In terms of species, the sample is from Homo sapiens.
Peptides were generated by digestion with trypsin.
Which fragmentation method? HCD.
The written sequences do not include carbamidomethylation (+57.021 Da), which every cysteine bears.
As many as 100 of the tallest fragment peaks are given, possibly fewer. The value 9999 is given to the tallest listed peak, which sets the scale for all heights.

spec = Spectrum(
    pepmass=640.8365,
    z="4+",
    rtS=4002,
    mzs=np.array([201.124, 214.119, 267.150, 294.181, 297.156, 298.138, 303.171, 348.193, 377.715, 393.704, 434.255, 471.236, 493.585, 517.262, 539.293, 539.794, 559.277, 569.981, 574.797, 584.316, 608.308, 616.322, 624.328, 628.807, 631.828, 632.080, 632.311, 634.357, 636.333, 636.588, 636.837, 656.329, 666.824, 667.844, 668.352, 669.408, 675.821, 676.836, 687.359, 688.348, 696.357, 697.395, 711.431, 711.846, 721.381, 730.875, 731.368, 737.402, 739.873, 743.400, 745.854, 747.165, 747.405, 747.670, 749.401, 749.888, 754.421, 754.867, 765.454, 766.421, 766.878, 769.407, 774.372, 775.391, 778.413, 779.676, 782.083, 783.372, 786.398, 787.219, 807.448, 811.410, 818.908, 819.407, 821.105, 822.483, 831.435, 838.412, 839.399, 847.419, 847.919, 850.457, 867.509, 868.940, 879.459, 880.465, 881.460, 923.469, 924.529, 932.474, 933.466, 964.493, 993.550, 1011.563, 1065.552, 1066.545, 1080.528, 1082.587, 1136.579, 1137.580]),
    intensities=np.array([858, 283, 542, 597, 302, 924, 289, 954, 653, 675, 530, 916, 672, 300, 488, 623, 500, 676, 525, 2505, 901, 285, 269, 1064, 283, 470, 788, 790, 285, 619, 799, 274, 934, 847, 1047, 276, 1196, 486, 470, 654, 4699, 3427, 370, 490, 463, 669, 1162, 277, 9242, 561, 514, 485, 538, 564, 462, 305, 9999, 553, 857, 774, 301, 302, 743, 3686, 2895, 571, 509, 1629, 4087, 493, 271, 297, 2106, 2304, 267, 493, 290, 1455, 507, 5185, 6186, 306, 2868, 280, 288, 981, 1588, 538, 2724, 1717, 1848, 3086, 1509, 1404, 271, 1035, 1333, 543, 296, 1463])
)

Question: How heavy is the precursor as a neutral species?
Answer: 2559.317 Da, from (m/z − 1.00728) × 4.

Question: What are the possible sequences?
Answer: (+43.01)-GVDRLLGLGSASGSVGRVAMSREDK [confident]

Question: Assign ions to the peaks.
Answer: 377.715 [b7++], 434.255 [b8++], 471.236 [b4], 493.585 [y14+++], 517.262 [y15+++], 574.797 [y10++], 584.316 [b5], 624.328 [y11++], 636.333 [precursor-H2O++++], 636.588 [precursor-NH3++++], 636.837 [precursor-NH3++++ 13C], 667.844 [y12++], 668.352 [y12++ 13C], 669.408 [a6], 687.359 [y13-H2O++], 696.357 [y13++], 697.395 [b6], 730.875 [y14-H2O++], 731.368 [y14-NH3++], 737.402 [b7-NH3], 739.873 [y14++], 749.401 [y22+++], 754.421 [b7], 766.878 [y15-NH3++], 775.391 [y15++], 818.908 [y16++], 819.407 [y16++ 13C], 838.412 [y17-H2O++], 847.419 [y17++], 847.919 [y17++ 13C], 867.509 [b8], 923.469 [y19-H2O++], 924.529 [b9], 932.474 [y19++], 993.550 [b10-H2O], 1011.563 [b10], 1082.587 [b11]